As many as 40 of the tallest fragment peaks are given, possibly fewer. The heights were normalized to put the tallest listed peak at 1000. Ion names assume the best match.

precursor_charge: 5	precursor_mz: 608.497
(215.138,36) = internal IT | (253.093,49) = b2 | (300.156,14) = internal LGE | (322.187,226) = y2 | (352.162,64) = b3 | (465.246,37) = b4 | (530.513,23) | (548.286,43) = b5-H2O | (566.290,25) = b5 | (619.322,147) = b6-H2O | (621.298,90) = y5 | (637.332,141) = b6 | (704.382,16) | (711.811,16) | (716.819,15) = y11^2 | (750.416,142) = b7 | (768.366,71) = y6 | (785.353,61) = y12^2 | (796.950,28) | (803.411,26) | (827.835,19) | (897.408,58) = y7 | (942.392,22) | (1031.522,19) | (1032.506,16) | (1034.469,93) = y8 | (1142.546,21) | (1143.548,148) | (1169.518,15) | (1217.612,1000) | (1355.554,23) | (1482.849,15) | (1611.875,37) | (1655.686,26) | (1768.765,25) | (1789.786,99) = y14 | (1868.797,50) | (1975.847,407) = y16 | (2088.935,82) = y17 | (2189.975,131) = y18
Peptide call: DHVITALVTLGEGYHNFHHEFPSDFR
Conf.: secure
Formula: C139H196N38O40; Bond coverage: 17 of 25; Source protein: Acyl-CoA desaturase (SMACR_01733, A0A8S9A0Z2); Position in protein: 262-287; Species: Sordaria macrospora; Residues the ladder does not order: D1-H2, G11-E12, G13-Y14, N16-H18, P22-D24, F25-R26

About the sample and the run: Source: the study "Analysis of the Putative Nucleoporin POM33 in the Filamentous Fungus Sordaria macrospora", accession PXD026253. Taxon: Sordaria macrospora. Sample conditions: material: mycelium; medium: biomalt maize medium (BMM), liquid; time: 3 days growth; extract: anti-TagRFP-T pulldown, in-gel tryptic digest. Enzymatic digestion was performed using trypsin. Mass spectrometer: Q Exactive HF. Fragments with a clear isotope pattern were recalculated as singly charged ions.